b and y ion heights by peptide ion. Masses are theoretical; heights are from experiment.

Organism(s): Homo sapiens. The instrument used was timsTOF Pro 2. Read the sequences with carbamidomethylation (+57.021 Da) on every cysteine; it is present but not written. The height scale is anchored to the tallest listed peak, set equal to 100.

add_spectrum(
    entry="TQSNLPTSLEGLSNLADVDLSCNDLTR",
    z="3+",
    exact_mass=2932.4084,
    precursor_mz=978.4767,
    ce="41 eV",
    mz_array=[317.146,596.785,865.383,1195.579,1307.590,618.321,1378.627,544.273,431.188,1328.669,996.471,1096.529,276.167,1071.532,1093.494,504.278,742.373,829.405,1128.553,389.251,641.325,778.351,1555.796,1241.637,942.489,978.467],
    intensity_array=[100,94,90,83,74,67,66,63,57,52,52,49,48,46,44,43,40,40,40,33,32,32,31,28,19,7],
    ion=["b3","y10^2","y7","y22^2","y11","y5","y12","b5","b4","b13","y18^2","y20^2","y2","b10","y9","y4","b7","b8","b11","y3","b6","y6","b15","b12","b9","y8"]
)

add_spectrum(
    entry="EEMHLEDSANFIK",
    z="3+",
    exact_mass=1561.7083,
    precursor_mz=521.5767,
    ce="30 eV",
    mz_array=[521.308,652.819,971.378,679.377,640.276,769.319,794.404,527.192,592.345],
    intensity_array=[100,80,72,61,55,55,52,49,17],
    ion=["y4","y11^2","b8","y6","b5","b6","y7","b4","y5"]
)

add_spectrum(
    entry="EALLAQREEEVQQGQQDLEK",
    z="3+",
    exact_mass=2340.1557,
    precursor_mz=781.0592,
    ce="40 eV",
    mz_array=[945.464,586.799,780.363,1106.564,389.239,634.828,1172.591,632.325,276.155,957.961,1396.707,585.293,858.413,1268.648,817.405,1014.503,760.384,1071.045,1169.580,427.255,314.171,409.206,1073.522,1040.537,919.456,537.265],
    intensity_array=[100,74,65,62,61,59,53,52,48,48,46,44,42,38,38,37,36,34,33,33,32,32,32,22,17,14],
    ion=["y8","y10^2","y13^2","y19^2","y3","b11^2","y10","y5","y2","y16^2","b12","b10^2","y14^2","b11","y7","y17^2","y6","y18^2","b10","b4","b3","y7^2","y9","b9","b16^2","y9^2"]
)

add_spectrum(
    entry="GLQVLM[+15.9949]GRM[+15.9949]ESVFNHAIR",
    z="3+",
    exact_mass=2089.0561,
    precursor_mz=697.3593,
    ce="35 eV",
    mz_array=[1018.517,667.334,797.889,757.410,536.780,1219.589,379.209,472.259,574.284,1147.560,943.511,896.453,866.419,1333.660,1072.553,1594.772,509.762,960.483],
    intensity_array=[100,76,56,56,49,45,42,40,40,39,33,31,26,22,20,20,18,5],
    ion=["b9","b12^2","b14^2","y6","y9^2","y10","y6^2","y8^2","b10^2","b10","y8","y15^2","b15^2","b12","y9","b14","b9^2","y16^2"]
)

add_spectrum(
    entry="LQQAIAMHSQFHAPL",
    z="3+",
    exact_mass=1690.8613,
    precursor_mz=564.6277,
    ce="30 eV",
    mz_array=[626.319,300.192,569.777,229.155,441.246,242.150,696.846,799.410,534.258,628.316,732.364,1108.557,789.896,712.378,584.319,661.837,1067.509,725.867,554.330,370.208,936.469,625.367,1138.546],
    intensity_array=[100,93,79,78,73,68,68,61,60,58,55,55,52,50,42,41,38,32,32,31,29,26,24],
    ion=["y11^2","y3","y10^2","y2","b4","b2","b12^2","y7","y9^2","b11^2","b13^2","b10","y14^2","y6","y5","y12^2","y9","y13^2","b5","b3","y8","b6","y10"]
)